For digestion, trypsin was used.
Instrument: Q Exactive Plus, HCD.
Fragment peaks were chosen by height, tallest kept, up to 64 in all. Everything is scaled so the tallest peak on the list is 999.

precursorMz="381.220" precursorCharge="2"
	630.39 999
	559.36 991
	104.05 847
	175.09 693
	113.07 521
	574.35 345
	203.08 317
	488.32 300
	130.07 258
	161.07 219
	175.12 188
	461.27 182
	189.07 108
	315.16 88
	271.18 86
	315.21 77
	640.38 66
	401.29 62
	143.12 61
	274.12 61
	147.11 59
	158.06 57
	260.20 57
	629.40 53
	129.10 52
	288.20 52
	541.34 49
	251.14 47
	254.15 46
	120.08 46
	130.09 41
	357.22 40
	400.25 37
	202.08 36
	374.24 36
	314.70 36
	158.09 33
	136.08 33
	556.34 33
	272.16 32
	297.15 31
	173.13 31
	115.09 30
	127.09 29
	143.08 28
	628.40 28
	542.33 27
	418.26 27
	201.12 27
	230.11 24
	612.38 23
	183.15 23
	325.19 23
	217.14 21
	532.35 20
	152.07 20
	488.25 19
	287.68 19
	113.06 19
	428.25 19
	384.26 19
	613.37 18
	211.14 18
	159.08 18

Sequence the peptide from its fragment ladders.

Precursor m/z = 381.220, charge = 2+, neutral mass = 760.425 Da.

y series (read from the C-terminus; start 19.018, water plus a proton):
y1 175.12: +156.10 = R
y2 288.20: +113.08 = L/I
y3 401.29: +113.09 = L/I
y4 488.32: +87.03 = S
y5 559.36: +71.04 = A
y6 630.39: +71.03 = A
From the end of the y ladder to the whole peptide (MH+): 131.04 = M

b series, read from the N-terminus, beginning at a proton (1.007):
b2 203.08: +202.07 = a mass that would fit A + M, or D + S
b3 274.12: +71.04 = A

For the matched peptide, MAASLLR, the calculated mass is 760.427 Da. The mass differences alone cannot distinguish L from I.

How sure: near certain
Labelled peaks:
175.12,y1
288.20,y2
401.29,y3
488.32,y4
559.36,y5
630.39,y6
203.08,b2
274.12,b3
158.09,y1-17
271.18,y2-17
384.26,y3-17
541.34,y5-18
542.33,y5-17
612.38,y6-18
175.09,a2
115.09,internal AA-28
143.08,internal AA
159.08,internal AS
173.13,internal SL-28
201.12,internal SL
230.11,internal AAS
254.15,internal ASL-18
272.16,internal ASL
104.05,immonium M